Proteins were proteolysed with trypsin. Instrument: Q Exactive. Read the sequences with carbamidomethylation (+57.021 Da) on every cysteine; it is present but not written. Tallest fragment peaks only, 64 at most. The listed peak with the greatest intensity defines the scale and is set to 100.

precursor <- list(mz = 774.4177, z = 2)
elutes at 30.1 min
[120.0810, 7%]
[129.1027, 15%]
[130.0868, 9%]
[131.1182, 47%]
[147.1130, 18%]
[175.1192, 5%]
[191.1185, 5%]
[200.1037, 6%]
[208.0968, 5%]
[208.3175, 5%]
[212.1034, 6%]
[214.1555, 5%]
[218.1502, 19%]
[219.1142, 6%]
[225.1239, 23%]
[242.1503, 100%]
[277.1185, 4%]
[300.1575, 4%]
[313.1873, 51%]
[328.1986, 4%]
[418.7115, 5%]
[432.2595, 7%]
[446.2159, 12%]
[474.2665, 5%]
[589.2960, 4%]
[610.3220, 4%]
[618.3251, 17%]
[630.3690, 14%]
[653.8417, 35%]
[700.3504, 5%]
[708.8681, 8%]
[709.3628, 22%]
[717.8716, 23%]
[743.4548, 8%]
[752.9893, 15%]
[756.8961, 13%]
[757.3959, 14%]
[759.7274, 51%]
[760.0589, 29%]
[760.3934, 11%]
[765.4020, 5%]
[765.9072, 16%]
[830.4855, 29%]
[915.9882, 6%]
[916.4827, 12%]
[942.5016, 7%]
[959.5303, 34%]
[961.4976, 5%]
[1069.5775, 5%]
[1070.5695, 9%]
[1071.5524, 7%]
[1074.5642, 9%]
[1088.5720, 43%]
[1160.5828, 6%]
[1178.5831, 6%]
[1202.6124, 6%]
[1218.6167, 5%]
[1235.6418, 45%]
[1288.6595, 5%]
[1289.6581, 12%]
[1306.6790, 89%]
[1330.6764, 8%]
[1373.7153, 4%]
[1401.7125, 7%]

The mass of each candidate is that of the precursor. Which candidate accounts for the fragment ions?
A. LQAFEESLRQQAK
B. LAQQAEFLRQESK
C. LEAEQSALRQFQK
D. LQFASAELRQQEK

Pick A, LQAFEESLRQQAK.

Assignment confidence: almost certain, 99%
Peak assignments: 120.0810 (Imm-F) | 129.1027 (y(1)-H2O) | 130.0868 (y(1)-NH3) | 147.1130 (y(1)) | 191.1185 (internal AF-CO) | 200.1037 (internal QA) | 214.1555 (a(2)) | 218.1502 (y(2)) | 219.1142 (internal AF) | 225.1239 (b(2)-NH3) | 242.1503 (b(2)) | 277.1185 (internal FE) | 313.1873 (b(3)) | 328.1986 (y(3)-H2O) | 474.2665 (y(4)) | 589.2960 (b(5)) | 618.3251 (y(10)²⁺) | 630.3690 (y(5)) | 653.8417 (y(11)²⁺) | 708.8681 (y(12)-H2O²⁺) | 709.3628 (y(12)-NH3²⁺) | 717.8716 (y(12)²⁺) | 743.4548 (y(6)) | 765.4020 (precursor-H2O²⁺) | 765.9072 (precursor-NH3²⁺) | 830.4855 (y(7)) | 942.5016 (y(8)-NH3) | 959.5303 (y(8)) | 1070.5695 (y(9)-H2O) | 1071.5524 (y(9)-NH3) | 1074.5642 (b(9)) | 1088.5720 (y(9)) | 1202.6124 (b(10)) | 1218.6167 (y(10)-NH3) | 1235.6418 (y(10)) | 1288.6595 (y(11)-H2O) | 1289.6581 (y(11)-NH3) | 1306.6790 (y(11)) | 1330.6764 (b(11)) | 1373.7153 (a(12)) | 1401.7125 (b(12))